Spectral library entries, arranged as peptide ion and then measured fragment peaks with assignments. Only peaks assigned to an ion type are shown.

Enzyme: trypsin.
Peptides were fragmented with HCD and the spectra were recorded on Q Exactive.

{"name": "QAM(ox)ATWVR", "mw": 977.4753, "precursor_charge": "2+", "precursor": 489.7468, "msms": [[72.081,333,"Imm-V"],[74.061,173,"Imm-T"],[84.045,285,"Imm-Q-NH3"],[101.071,293,"a1"],[159.091,72,"Imm-W"],[172.108,261,"a2"],[175.119,763,"y1"],[182.092,546,"b2-H2O"],[183.076,117,"b2-NH3"],[191.085,77,"internal AM(ox)-CO"],[200.103,152,"b2"],[219.080,123,"internal AM(ox)"],[257.161,95,"y2-NH3"],[274.187,257,"y2"],[330.112,1000,"b3-NH3"],[460.267,624,"y3"],[480.740,845,"precursor-H2O^2"],[561.315,624,"y4"],[614.341,90,"y5-H2O"],[632.351,870,"y5"],[715.388,426,"y6-CH4SO"],[779.387,203,"y6"],[786.425,101,"y7-CH4SO"]]}
Certainty: very high

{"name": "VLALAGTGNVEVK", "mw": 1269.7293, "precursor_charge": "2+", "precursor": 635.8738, "msms": [[129.102,53,"y1-H2O"],[130.086,37,"y1-NH3"],[147.113,84,"y1"],[157.134,264,"internal LA-CO"],[185.128,302,"internal LA"],[185.165,809,"a2"],[213.160,1000,"b2"],[246.181,89,"y2"],[256.165,98,"internal ALA"],[284.197,817,"b3"],[298.212,99,"internal LAL"],[357.213,57,"y3-H2O"],[369.250,76,"internal LALA"],[369.285,81,"a4"],[375.224,86,"y3"],[397.281,48,"b4"],[400.182,28,"internal GNVE"],[428.729,26,"y9-H2O^2"],[474.292,52,"y4"],[588.335,25,"y5"],[645.356,117,"y6"],[746.404,78,"y7"],[785.414,42,"y8-H2O"],[803.425,513,"y8"],[856.451,50,"y9-H2O"],[874.462,559,"y9"],[987.547,186,"y10"],[1058.584,287,"y11"]]}
Certainty: very high

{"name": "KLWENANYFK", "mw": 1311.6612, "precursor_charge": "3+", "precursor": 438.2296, "msms": [[102.055,177,"Imm-E"],[120.081,503,"Imm-F"],[129.102,1000,"y1-H2O"],[130.086,308,"y1-NH3"],[136.076,468,"Imm-Y"],[147.113,516,"y1"],[159.092,155,"Imm-W"],[242.186,130,"b2"],[276.171,88,"y2-H2O"],[294.181,345,"y2"],[457.245,200,"y3"],[571.287,160,"y4"],[654.325,115,"b5-NH3"]]}
Certainty: very high